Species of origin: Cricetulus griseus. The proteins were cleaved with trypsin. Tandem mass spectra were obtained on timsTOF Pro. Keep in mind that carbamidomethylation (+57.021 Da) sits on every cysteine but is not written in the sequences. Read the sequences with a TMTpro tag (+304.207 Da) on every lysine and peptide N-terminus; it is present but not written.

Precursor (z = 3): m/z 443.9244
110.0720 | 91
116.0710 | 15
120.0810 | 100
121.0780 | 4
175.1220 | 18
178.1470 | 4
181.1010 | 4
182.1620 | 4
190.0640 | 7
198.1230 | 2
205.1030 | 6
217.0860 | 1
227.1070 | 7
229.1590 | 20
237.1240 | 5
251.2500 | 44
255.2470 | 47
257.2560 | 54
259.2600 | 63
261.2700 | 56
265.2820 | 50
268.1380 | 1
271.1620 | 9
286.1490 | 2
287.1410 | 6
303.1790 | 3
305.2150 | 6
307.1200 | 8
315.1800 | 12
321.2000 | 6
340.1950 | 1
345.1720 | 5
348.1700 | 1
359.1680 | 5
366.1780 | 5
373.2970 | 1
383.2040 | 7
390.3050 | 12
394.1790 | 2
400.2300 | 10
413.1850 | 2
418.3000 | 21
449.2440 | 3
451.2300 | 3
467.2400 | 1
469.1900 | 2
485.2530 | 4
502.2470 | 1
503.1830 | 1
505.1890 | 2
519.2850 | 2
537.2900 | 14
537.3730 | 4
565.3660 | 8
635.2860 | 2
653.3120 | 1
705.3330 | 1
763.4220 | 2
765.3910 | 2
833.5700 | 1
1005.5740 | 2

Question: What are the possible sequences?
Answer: {"LFLDHPQR": "99%"}

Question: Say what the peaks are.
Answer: 110.0720 (imm. H), 120.0810 (imm. F), 175.1220 (y1), 286.1490 (y2-NH3), 303.1790 (y2), 305.2150 (intact tag), 366.1780 (internal-LDH), 383.2040 (y6 2+), 390.3050 (a1), 400.2300 (y3), 418.3000 (b1), 537.2900 (y4), 537.3730 (a2), 565.3660 (b2), 635.2860 (y5-NH3), 765.3910 (y6)